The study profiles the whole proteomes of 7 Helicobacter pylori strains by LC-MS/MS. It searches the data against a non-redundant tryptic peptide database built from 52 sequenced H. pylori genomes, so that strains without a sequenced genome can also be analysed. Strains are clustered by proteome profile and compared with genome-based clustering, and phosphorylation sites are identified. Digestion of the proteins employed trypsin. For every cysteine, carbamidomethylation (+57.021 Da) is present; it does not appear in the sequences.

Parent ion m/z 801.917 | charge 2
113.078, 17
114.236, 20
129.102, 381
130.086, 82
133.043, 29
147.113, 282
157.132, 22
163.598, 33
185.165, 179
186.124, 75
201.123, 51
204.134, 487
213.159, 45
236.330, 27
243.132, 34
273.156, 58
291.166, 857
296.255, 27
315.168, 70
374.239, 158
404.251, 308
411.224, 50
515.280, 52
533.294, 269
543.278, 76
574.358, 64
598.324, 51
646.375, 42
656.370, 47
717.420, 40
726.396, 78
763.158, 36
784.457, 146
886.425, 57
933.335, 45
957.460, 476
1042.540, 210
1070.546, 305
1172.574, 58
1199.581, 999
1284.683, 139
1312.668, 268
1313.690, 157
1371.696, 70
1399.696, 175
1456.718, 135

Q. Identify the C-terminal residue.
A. K, that is, lysine.

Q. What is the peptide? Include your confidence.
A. IVDRNGACAIEISGK, probability 99%

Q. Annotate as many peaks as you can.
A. 1199.581 is b11, 291.166 is y3, 204.134 is y2, 957.460 is b9, 129.102 is y1-H2O, 404.251 is y4, 1070.546 is b10, 147.113 is y1, 533.294 is y5, 1312.668 is b12, 1042.540 is a10, 185.165 is a2, 1399.696 is b13, 1456.718 is b14, 130.086 is y1-NH3, 726.396 is b7, 186.124 is y2-H2O, 1371.696 is a13, 273.156 is y3-H2O, 886.425 is b8, 515.280 is y5-H2O, 598.324 is b5, 201.123 is int IS, 213.159 is b2, 646.375 is y6, 717.420 is y7, 243.132 is int IE, 133.043 is immonium C(cam)

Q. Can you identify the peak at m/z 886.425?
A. Peak m/z 886.425 -> b8: the first 8 residues (IVDRNGAC), charge 1+.

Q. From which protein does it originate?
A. Chaperone protein DnaK (dnaK, P55994, Helicobacter pylori), residues 93 to 107.

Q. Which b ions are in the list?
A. b2, b5, b7, b8, b9, b10, b11, b12, b13 and b14.

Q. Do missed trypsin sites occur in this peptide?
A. Uncut after R4; total 1.